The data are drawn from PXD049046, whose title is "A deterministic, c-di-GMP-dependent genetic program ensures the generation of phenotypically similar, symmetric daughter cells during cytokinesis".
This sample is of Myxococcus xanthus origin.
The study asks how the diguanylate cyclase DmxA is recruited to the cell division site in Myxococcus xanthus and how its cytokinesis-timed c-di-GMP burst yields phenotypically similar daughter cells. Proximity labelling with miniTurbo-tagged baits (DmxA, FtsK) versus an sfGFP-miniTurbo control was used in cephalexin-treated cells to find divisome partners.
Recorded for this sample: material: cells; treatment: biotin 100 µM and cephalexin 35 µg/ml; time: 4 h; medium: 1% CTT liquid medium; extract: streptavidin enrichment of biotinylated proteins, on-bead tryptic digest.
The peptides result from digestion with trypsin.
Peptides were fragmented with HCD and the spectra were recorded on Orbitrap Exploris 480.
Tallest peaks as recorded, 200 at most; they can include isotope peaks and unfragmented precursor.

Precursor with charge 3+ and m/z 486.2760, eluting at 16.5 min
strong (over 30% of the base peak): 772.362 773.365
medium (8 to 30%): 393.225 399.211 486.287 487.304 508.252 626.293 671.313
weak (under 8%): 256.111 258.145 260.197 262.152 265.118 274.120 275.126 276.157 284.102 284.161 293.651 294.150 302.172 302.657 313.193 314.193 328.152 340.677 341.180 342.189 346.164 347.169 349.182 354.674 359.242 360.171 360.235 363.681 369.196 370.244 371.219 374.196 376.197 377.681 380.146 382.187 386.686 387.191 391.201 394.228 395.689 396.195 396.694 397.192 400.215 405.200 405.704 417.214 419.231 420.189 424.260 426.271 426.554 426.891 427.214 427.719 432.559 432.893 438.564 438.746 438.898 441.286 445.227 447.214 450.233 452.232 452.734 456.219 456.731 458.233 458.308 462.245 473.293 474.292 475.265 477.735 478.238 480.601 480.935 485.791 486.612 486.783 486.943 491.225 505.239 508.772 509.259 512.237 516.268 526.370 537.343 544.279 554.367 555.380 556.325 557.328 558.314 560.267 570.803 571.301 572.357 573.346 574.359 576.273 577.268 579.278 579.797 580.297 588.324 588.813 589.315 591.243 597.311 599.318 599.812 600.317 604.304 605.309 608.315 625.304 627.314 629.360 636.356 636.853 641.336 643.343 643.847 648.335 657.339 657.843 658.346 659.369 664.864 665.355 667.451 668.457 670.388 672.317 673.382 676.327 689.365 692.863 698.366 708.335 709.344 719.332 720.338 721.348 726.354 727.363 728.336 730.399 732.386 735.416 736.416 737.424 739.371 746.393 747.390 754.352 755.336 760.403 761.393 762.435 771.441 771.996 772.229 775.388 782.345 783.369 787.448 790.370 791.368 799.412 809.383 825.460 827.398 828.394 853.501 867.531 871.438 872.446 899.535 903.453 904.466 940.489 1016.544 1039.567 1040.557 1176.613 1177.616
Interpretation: KLQALLADEDGRK
Est. probability: 98%
Calculated monoisotopic mass: 1455.8045 Da
Mass error: +1.1 ppm
Cleavages seen: 10 of 12
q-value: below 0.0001
From protein: Type VI secretion system contractile sheath small subunit (tssB, A0A4Y6B727)
Protein positions: 139-151
Protein's organism: Myxococcus xanthus
Precursor neutral mass: 1455.806 Da
Peak assignments:
y7-H2O	772.36
y7-H2O isotope	773.37
b5	554.37
y6	719.33
y7	790.37
b6	667.45
y4	475.27
y3	360.24
y7 isotope	791.37
y5	604.30
y5-H2O(2+)	293.65
b4	441.29
y4-NH3	458.23
y6 isotope	720.34
y6(2+)	360.17
prec-NH3(3+)	480.60
y8	903.45
y7(2+)	395.69
y7-H2O(2+)	386.69
y5(2+)	302.66
y11-NH3(2+)	599.81
b6 isotope	668.46
b5-NH3	537.34
prec-NH3(3+) isotope	480.94
y11-NH3(2+) isotope	600.32
y11(2+)	608.32
y8(2+)	452.23
y6 2nd isotope	721.35
y5 isotope	605.31
b4-NH3	424.26
internal LQAL	426.27
y7-H2O(2+) isotope	387.19
y12(2+)	664.86
a5	526.37
y5-H2O(2+) isotope	294.15
y11-H2O(2+)	599.32
b3	370.24
y9(2+)	508.77
y9	1016.54
y8(2+) isotope	452.73
Further peaks fit a co-eluting peptide: TVTYDFAR, charge 2, m/z 486.74; its peaks: b3 302.17, y3 393.23, y4 508.25, y5 671.31, y7 871.44